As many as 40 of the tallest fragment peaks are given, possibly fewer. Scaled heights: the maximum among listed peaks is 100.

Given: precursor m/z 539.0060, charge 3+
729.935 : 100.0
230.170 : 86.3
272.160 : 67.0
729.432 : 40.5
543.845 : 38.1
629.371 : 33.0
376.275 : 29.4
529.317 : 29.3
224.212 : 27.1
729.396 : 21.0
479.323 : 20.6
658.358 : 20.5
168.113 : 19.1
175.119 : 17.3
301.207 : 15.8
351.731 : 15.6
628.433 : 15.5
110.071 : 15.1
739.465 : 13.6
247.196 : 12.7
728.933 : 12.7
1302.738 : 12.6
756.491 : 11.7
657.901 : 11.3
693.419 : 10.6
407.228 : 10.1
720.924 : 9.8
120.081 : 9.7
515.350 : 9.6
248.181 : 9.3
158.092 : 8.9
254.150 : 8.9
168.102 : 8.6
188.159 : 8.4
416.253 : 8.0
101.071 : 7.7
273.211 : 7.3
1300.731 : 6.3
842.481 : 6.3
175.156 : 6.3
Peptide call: (tmt)-ALDEAIQLRK(tmt)
Confidence: 99%
Chemical formula: C66[13C]8H129N17[15N]2O20
Theoretical neutral mass: 1613.9870 Da
Matched intensity: 40%
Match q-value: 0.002
Protein match: Tudor staphylococcal nuclease (PF3D7_1136300, Q8II01)
Order not shown by the fragments: L2-D3, Q7-R9
Identified fragments: 376.275 (y1) | 479.323 (y6(2+)) | 543.845 (y7(2+)) | 657.901 (y9(2+)) | 301.207 (b1) | 529.317 (b3) | 658.358 (b4) | 729.396 (b5) | 842.481 (b6) | 515.350 (y2-NH3) | 628.433 (y3-NH3) | 756.491 (y4-NH3) | 273.211 (a1) | 101.071 (Imm-Q) | 230.170 (cleaved tag)

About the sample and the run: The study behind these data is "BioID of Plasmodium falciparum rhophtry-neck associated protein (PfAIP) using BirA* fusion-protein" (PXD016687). organism=Plasmodium falciparum. The study characterises the rhoptry protein ARO and its interacting protein AIP in Plasmodium falciparum and their role in red blood cell invasion. Proximity biotinylation (DiQ-BioID) was used: parasites expressing PfAIP-2xFKBP-GFP and a mCherry-FRB-BirA* ligase were split into rapalog-treated and untreated cultures, biotinylated proteins were enriched and compared by TMT labelling. Sample conditions: material: schizont-infected erythrocytes; genotype: PfAIP-2xFKBP-GFP with mCherry-FRB-BirA* ligase; extract: streptavidin enrichment of biotinylated proteins; method: TMT labelling, nanoLC-MS/MS Q Exactive Plus, positive DDA; mixed samples: rapalog-treated and untreated. Cleavage enzyme: trypsin.